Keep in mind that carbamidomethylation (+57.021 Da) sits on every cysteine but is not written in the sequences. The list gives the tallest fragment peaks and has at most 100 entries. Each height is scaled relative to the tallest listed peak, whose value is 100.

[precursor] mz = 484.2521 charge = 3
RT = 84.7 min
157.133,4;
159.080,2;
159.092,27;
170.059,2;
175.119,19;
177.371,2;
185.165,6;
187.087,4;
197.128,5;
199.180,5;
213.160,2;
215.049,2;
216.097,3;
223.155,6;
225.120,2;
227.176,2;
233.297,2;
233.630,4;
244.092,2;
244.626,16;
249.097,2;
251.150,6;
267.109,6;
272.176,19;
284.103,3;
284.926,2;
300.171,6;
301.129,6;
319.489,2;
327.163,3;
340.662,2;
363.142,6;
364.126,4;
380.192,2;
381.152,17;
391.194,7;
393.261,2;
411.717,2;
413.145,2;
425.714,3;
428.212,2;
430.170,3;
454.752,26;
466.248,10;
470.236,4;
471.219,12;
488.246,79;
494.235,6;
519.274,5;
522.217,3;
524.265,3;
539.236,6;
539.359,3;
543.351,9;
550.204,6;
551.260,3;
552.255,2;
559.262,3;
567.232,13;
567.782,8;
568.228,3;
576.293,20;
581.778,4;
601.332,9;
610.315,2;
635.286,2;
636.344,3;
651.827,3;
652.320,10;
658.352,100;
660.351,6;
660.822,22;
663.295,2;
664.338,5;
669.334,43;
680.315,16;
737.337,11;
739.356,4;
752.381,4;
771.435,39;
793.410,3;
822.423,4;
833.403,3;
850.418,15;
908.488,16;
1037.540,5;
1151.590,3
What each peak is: immonium W 159.092, y1 175.119, internal NE-CO 216.097, internal HI-CO 223.155, internal NE 244.092, y4++ 244.626, internal EH-H2O 249.097, internal HI 251.150, internal EH 267.109, a2 272.176, b2 300.171, internal WN 301.129, b5++ 340.662, internal NEH-H2O 363.142, internal EHI 380.192, internal NEH 381.152, y3 391.194, b7++ 425.714, internal WNE 430.170, y8++ 454.752, y4-H2O 470.236, y4-NH3 471.219, y4 488.246, internal NEHI 494.235, y9++ 519.274, internal WNEH 567.232, y10-NH3++ 567.782, y10++ 576.293, y5 601.332, a5 652.320, y6 658.352, y11-NH3++ 660.822, b5-NH3 663.295, y11++ 669.334, b5 680.315, y7 771.435, a7 822.423, b7 850.418, y8 908.488, y9 1037.540, y10 1151.590
Peptide matches: {"IWNEHIGIPSER": "confident, 99%"}
Modified residues: none; Chemical formula: C65H99N19O19; Precursor mass error: -1.4 ppm; Intensity explained: 79%; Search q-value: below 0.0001; Protein match: Alanine--tRNA ligase (alaS, O67323); Position in protein: 140-151; Taxon: Aquifex aeolicus; Neutral mass: 1449.734 Da; Residues the ladder does not order: S10-E11

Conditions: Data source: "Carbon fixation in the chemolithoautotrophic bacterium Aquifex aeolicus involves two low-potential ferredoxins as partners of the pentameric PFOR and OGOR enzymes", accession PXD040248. Origin (species): Aquifex aeolicus. Conditions of this sample: strain: VF5; material: cells; medium: SME mineral medium with H2/CO2 and thiosulfate; time: late exponential phase; extract: soluble fraction. The peptides come from proteins digested with trypsin. Fragment spectra were generated by HCD and measured on Q Exactive.